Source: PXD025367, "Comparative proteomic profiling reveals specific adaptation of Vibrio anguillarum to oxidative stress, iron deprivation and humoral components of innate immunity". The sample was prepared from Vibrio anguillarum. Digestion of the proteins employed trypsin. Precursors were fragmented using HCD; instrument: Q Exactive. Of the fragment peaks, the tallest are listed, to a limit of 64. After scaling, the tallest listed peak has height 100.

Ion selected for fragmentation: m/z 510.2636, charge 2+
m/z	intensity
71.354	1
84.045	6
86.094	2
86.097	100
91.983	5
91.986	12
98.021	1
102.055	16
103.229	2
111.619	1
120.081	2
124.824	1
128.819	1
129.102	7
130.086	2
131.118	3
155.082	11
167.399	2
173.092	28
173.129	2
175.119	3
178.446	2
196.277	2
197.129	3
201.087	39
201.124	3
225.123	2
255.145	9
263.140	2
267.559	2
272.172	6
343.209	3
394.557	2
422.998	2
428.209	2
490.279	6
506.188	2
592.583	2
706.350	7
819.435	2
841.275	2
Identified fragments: 84.05 is immonium E-H2O; 86.10 is immonium L/I; 102.06 is immonium E; 120.08 is immonium F; 173.09 is a2; 173.13 is internal-IS-CO; 175.12 is y1; 201.09 is b2; 201.12 is internal-IS; 255.15 is y2-NH3; 272.17 is y2; 343.21 is y3; 490.28 is y4; 706.35 is y6; 819.44 is y7
Proposed peptides:
* AEISEFAPR (0.99)
PTMs: none
Chemical formula: C45H70N12O15
Calculated mass: 1018.5084 Da
Share of listed intensity explained: 76%
Source protein: Polyribonucleotide nucleotidyltransferase (pnp, A0ABR9Z6Z0)
Neutral mass: 1018.513 Da